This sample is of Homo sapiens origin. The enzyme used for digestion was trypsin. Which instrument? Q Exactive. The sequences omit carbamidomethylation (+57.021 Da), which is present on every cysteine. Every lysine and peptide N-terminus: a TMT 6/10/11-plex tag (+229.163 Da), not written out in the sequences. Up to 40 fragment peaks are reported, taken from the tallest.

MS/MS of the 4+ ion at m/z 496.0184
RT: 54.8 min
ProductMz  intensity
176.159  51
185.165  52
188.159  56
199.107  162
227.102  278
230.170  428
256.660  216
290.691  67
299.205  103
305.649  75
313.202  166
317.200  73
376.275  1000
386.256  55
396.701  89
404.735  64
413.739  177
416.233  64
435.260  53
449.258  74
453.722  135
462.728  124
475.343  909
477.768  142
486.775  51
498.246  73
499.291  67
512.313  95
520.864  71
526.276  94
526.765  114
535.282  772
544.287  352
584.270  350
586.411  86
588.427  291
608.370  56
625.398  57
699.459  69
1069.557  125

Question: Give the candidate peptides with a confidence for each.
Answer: RGS(ph)LSNAGDPEIVK
Match probability: 0.99
Other candidates: nothing close

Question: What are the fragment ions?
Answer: 376.28 -> y1, 475.34 -> y2, 588.43 -> y3, 305.65 -> b3(2+), 462.73 -> b6(2+), 498.25 -> b7(2+), 584.27 -> b9(2+), 699.46 -> y4-18, 512.31 -> b3-98, 256.66 -> b3-98(2+), 625.40 -> b4-98, 313.20 -> b4-98(2+), 396.70 -> b5-18(2+), 413.74 -> b6-98(2+), 453.72 -> b6-18(2+), 449.26 -> b7-98(2+), 477.77 -> b8-98(2+), 1069.56 -> b9-98, 535.28 -> b9-98(2+), 199.11 -> int(PE-28), 227.10 -> int(PE), 230.17 -> cleaved tag